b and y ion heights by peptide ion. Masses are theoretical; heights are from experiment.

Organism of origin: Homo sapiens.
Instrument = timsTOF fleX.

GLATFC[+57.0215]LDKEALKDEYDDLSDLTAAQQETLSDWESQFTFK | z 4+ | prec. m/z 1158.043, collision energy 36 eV
873.404 61% y14^2;
886.430 84% y7;
927.951 78% b16^2;
937.434 58% y15^2;
972.952 62% y16^2;
1006.503 70% b9;
1008.471 100% y17^2;
1072.510 71% y8;
1099.520 61% b19^2;
1187.537 36% y9;
1200.549 20% b21^2;
1274.569 55% y10;
1387.653 74% y11;
1447.761 58% b13

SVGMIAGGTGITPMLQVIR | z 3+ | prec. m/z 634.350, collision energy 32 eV
673.334 8% b8;
831.403 22% b10;
944.487 60% b11;
957.555 100% y8;
1045.535 55% b12;
1070.639 8% y9;
1127.661 31% y10;
1142.587 32% b13

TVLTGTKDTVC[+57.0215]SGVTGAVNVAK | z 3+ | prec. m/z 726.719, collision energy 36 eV
803.417 13% y16^2;
816.446 7% b8;
853.941 20% y17^2;
858.504 17% y9;
882.451 73% y18^2;
915.526 6% y10;
917.494 37% b9;
932.975 70% y19^2;
981.004 29% b20^2;
989.517 100% y20^2;
1002.558 23% y11;
1016.523 12% b21^2;
1016.562 51% b10